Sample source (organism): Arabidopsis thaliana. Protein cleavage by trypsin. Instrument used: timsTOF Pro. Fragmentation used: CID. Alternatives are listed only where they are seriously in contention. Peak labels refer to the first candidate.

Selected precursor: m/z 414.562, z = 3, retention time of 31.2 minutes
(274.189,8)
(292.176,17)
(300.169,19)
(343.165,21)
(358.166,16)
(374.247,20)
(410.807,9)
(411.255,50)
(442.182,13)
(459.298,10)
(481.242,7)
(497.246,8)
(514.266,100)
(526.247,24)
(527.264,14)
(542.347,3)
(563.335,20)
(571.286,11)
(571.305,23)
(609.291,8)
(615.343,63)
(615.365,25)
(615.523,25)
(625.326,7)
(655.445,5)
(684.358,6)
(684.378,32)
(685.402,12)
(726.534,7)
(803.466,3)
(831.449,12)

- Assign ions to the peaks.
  {"274.189": "y2+", "411.255": "y3+", "615.343": "y5+", "514.266": "b4+", "684.378": "b6+", "831.449": "b7+", "497.246": "b4-NH3+", "358.166": "internal-LED"}

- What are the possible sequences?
  RLEDLGFHVR
Estimated confidence: 0.99

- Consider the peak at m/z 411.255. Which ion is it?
  m/z 411.255 is due to y3+, that is, the last 3 residues (HVR), charge 1+.